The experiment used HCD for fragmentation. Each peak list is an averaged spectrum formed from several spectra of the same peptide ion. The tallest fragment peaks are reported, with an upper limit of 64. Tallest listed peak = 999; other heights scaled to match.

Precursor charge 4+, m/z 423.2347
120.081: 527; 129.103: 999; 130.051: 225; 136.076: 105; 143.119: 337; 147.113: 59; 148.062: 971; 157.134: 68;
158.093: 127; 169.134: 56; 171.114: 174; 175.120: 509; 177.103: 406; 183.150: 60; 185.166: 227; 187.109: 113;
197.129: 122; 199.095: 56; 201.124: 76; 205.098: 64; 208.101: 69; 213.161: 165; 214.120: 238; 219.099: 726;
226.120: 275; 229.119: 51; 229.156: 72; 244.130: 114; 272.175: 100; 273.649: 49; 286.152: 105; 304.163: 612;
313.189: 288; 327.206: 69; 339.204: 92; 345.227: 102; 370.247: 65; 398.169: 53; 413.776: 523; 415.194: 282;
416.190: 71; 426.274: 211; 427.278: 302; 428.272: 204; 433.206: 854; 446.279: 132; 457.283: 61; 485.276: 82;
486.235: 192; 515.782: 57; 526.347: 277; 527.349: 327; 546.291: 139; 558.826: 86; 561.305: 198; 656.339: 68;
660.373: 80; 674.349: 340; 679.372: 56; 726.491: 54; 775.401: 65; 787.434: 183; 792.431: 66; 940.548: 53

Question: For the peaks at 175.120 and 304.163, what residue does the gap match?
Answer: Spacing 129.043 -> glutamate (E), residue mass 129.043.

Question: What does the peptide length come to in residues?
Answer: The peptide has 15 residues.

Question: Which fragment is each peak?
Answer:
y1	175.120
y2	304.163
y3	433.206
y4	546.291
y4^2	273.649
y6	674.349
y7	787.434
y9^2	515.782
y12^2	679.372
b2	205.098
b4	446.279
b5	561.305
b6	660.373
b7	775.401
y1-17	158.093
y2-18	286.152
y3-18	415.194
y3-18^2	208.101
y6-18	656.339
b4-18	428.272
a2	177.103
int. KLGA	370.247
Imm-F	120.081
y3-18 isotope	416.190

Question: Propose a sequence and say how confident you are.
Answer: GFKLDVDKLGALEER
Chance of being right: 99%

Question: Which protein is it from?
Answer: Serine--tRNA ligase (serS, P0A8L1), residues 22 to 36.

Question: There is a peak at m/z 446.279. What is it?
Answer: That peak, m/z 446.279, is b4: the first 4 residues (GFKL), charge 1+.

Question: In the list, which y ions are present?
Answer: y1, y2, y3, y4, y6, y7, y9 and y12.